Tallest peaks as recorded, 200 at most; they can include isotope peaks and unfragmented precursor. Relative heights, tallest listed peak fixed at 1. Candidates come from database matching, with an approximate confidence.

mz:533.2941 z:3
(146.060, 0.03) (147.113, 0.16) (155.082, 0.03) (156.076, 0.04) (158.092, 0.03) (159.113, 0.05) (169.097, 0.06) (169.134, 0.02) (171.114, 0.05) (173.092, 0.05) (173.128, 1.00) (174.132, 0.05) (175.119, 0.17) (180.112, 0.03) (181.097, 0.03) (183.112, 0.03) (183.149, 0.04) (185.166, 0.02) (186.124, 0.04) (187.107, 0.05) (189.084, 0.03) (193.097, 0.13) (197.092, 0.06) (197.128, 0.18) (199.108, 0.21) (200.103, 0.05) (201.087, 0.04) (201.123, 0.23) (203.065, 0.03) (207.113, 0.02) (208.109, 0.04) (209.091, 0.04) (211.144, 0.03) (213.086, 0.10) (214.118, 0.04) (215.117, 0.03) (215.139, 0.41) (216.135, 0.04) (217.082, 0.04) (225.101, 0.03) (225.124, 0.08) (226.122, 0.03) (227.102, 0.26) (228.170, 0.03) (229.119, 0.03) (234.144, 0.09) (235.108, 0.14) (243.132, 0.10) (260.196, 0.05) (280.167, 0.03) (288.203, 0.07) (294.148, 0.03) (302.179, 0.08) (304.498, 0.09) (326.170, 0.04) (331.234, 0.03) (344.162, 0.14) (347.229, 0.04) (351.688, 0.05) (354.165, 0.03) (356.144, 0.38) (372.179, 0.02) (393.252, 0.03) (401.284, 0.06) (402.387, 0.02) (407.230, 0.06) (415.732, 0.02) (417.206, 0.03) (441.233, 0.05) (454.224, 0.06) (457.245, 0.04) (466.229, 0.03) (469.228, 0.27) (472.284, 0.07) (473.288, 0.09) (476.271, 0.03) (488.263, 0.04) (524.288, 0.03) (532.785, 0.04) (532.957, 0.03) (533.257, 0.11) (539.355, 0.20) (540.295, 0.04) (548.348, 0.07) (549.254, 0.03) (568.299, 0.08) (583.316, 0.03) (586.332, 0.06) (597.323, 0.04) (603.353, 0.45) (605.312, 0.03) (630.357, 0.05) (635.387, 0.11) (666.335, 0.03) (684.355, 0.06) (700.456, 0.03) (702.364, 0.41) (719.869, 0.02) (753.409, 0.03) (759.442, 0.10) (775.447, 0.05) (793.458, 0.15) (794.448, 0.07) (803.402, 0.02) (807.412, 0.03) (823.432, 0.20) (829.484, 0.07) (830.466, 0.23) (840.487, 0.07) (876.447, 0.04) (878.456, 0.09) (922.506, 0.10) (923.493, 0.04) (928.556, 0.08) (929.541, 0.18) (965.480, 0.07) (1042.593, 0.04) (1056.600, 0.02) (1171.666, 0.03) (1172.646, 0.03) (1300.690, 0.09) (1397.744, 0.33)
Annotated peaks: 173.13 = a2 | 702.36 = y6 | 356.14 = int(PEE) | 1397.74 = y12 | 469.23 = int(PEEL) | 830.47 = y7 | 201.12 = b2 | 929.54 = y8 | 147.11 = y1 | 1300.69 = y11 | 234.14 = y2 | 568.30 = int(PEELV) | 684.36 = y6-H2O | 586.33 = y10 2+ | 351.69 = y6 2+ | 174.13 = a2 M+1 | 216.14 = y2-H2O | 326.17 = int(VPE) | 347.23 = y3 | 183.11 = b2-H2O | 354.17 = int(EEL-H2O) | 476.27 = y4 | 1171.67 = y10 | 280.17 = b3-H2O | 605.31 = y5 | 372.18 = int(EEL) | 415.73 = y7 2+
Suggested sequence: TVPEELVKPEELSK [0.99]
Modified residues: none
Precursor mass error: -0.4 ppm
Taxon: Homo sapiens

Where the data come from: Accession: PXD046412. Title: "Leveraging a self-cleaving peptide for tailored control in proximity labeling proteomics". The sample was obtained from Homo sapiens. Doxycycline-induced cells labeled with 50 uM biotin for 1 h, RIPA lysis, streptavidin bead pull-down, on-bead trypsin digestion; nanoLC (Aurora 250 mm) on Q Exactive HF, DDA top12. Recorded for this sample: material: cells; extract: streptavidin pull-down of biotinylated proteins. Proteins were subjected to digestion with trypsin. Data were collected on Q Exactive HF. The peak lists were processed by MaxQuant, which moves fragments of known charge to their 1+ m/z.